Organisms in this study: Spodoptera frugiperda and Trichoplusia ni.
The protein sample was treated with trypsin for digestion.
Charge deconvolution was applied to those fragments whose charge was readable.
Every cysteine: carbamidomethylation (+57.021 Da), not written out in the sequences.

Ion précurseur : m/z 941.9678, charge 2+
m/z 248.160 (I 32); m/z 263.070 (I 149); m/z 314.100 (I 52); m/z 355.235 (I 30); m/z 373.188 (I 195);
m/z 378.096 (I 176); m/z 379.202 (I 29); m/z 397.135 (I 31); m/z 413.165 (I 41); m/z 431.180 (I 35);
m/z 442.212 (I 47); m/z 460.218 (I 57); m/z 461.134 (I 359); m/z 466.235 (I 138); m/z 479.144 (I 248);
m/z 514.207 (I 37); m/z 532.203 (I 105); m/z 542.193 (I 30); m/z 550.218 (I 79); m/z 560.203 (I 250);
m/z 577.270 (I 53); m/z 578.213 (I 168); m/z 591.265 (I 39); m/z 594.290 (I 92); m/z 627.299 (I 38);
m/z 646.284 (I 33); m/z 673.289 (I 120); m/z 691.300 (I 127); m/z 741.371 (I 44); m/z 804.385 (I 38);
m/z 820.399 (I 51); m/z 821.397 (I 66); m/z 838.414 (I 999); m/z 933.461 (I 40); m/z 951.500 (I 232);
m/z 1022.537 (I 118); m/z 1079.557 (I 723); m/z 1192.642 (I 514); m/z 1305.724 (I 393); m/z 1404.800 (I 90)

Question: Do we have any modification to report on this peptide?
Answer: Reportable modification: yes; oxidation on M1.

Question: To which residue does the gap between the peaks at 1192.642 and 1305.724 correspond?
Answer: The spacing of 113.082 matches leucine or isoleucine (L/I), whose residue mass is 113.084.

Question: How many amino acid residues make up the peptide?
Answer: 17 amino acid residues.

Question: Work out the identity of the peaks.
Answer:
- y2, 248.160
- y3, 379.202
- y4, 466.235
- y5, 594.290
- y7, 838.414
- y8, 951.500
- y9, 1022.537
- y10, 1079.557
- y11, 1192.642
- y12, 1305.724
- y13, 1404.800
- b2, 263.070
- b3, 378.096
- b4, 479.144
- b5, 578.213
- b6, 691.300
- b7, 804.385
- y5-NH3, 577.270
- y7-H2O, 820.399
- y7-NH3, 821.397
- b3-CH4SO, 314.100
- b4-H2O, 461.134
- b5-H2O, 560.203
- b6-CH4SO, 627.299
- b6-H2O, 673.289
- a5, 550.218
- precursor-NH3++, 933.461
- internal-ILGA, 355.235
- internal-PFQ, 373.188
- internal-DDTV, 431.180
- internal-PFQS, 460.218
- internal-PFQSM, 591.265

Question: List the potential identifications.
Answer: M(+15.99)DDTVILGALPFQSMTK
Confidence: almost certain, 99%

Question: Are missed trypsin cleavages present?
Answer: No, none.

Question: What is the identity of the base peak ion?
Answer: Peak m/z 838.414 -> y7: the last 7 residues (PFQSMTK), charge 1+.